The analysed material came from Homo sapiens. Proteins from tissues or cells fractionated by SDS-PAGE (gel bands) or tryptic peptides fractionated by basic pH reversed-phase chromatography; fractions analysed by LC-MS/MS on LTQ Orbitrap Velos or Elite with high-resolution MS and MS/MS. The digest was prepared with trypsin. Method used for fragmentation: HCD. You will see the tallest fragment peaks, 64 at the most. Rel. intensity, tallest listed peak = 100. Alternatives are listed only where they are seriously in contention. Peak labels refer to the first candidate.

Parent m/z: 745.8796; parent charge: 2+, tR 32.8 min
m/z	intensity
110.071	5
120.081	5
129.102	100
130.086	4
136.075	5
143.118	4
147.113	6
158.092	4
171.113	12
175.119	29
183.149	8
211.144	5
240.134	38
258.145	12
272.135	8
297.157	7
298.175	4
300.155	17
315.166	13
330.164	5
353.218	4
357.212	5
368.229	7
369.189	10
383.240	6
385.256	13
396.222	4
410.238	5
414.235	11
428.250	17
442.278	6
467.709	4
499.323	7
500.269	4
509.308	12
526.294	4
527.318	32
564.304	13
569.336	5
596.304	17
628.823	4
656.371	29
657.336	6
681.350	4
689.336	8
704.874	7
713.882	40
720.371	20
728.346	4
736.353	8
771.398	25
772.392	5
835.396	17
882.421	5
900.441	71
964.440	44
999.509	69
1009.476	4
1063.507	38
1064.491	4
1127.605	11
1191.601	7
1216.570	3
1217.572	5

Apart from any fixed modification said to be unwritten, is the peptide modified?
Yep: oxidation on M10.

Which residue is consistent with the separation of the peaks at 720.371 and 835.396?
The interval measures 115.025 and matches aspartate (D), residue mass 115.027.

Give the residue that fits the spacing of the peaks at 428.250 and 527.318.
A difference of 99.068 is observed; it matches valine (V), residue mass 99.068.

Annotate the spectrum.
mz,ion
175.119,y1 +R
385.256,y3 +PI
720.371,y6 +STM(+15.99)
835.396,y7 +D
964.440,y8 +E
1063.507,y9 +V
1191.601,y10 +K
596.304,y10^2+
689.336,y12^2+ +GE
171.113,b2 +LG
300.155,b3 +E
428.250,b4 +K
527.318,b5 +V
158.092,y1-NH3
368.229,y3-NH3
569.336,y5-CH4SO
656.371,y6-CH4SO
771.398,y7-CH4SO
900.441,y8-CH4SO
999.509,y9-CH4SO
1127.605,y10-CH4SO
564.304,y10-CH4SO^2+
657.336,y12-CH4SO^2+
410.238,b4-H2O
509.308,b5-H2O
143.118,a2
499.323,a5
713.882,parent-CH4SO^2+
297.157,internal-GEK-H2O
315.166,internal-GEK
357.212,internal-EKV
414.235,internal-GEKV

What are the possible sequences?
LGEKVEDSTM(+15.99)PIR (confidence 0.99)

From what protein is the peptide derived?
Heterochromatin protein 1-binding protein 3 (HP1BP3, Q5SSJ5), residues 30 to 42.